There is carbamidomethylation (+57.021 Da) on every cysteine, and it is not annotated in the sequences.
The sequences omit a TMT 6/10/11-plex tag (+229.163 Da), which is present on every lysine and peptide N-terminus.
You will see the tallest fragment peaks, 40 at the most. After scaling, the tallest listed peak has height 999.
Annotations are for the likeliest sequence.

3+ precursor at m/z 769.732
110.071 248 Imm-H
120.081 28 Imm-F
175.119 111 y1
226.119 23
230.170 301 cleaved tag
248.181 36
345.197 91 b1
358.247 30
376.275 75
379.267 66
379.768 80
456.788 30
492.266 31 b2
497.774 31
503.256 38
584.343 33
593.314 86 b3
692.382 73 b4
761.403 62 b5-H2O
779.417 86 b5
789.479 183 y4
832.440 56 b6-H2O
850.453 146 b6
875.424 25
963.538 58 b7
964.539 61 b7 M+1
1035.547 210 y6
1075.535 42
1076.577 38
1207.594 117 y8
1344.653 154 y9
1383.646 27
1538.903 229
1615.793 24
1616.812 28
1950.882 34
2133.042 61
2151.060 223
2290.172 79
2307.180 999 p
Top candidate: DFTVSALHGDMDQKER
How sure: 0.99
Chemical formula: C93[13C]8H161N25[15N]2O32S
Theoretical neutral mass: 2306.1731 Da
Share of listed intensity explained: 71%
Bond coverage: 11 of 15
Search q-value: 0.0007
From protein: Eukaryotic initiation factor 4A-II (EIF4A2, Q14240)
Observed mass: 2306.174 Da
Residues the ladder does not order: G9-D10, M11-D12, Q13-E15

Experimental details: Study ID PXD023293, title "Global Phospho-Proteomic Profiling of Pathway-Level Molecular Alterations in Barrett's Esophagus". Organism: Homo sapiens. The proteins were cleaved with trypsin. Acquisition was done on Q Exactive HF-X. The software merged each recognised isotope cluster into one peak at charge 1.